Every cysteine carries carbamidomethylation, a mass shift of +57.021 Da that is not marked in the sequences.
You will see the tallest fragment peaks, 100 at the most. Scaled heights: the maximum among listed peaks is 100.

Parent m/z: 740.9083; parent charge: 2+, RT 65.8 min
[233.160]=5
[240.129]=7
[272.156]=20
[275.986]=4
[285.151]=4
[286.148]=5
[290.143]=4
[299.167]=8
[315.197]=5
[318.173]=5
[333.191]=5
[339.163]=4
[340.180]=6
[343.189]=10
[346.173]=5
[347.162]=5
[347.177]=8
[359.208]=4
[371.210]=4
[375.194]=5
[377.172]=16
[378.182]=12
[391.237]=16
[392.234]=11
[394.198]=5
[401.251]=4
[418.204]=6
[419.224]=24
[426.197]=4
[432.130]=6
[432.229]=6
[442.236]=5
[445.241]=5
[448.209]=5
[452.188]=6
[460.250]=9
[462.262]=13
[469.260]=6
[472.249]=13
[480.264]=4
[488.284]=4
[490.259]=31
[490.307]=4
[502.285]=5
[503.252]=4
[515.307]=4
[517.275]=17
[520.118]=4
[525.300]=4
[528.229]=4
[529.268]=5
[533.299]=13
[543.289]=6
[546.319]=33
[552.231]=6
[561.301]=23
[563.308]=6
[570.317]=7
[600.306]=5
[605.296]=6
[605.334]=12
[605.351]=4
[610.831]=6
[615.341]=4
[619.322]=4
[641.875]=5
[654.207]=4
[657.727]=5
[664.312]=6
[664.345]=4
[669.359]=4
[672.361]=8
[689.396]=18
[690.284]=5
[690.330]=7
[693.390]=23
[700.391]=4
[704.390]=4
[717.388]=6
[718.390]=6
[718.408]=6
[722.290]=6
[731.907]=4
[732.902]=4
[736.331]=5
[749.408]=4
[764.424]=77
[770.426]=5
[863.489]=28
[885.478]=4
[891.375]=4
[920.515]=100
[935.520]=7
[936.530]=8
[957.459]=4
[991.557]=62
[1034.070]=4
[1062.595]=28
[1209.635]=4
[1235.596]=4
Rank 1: TGIFAAGVAFGTAGIK
Reliability: firm
Modifications: none
Theoretical neutral mass: 1479.8086 Da
Precursor mass error: -4.4 ppm
Bonds covered: 8 of 15
Neutral mass: 1479.802 Da
Explained peaks: b3 at 272.156 | int AAGV at 299.167 | b4 at 419.224 | b5-H2O at 472.249 | b5 at 490.259 | b6-H2O at 543.289 | y6 at 546.319 | b6 at 561.301 | b7-H2O at 600.306 | y13(2+) at 605.334 | a8 at 689.396 | y7 at 693.390 | b8 at 717.388 | p-H2O(2+) at 731.907 | y8 at 764.424 | b9-H2O at 770.426 | y9 at 863.489 | y10 at 920.515 | y11 at 991.557 | y12 at 1062.595 | y13 at 1209.635

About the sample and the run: Peptides were produced with trypsin as the protease.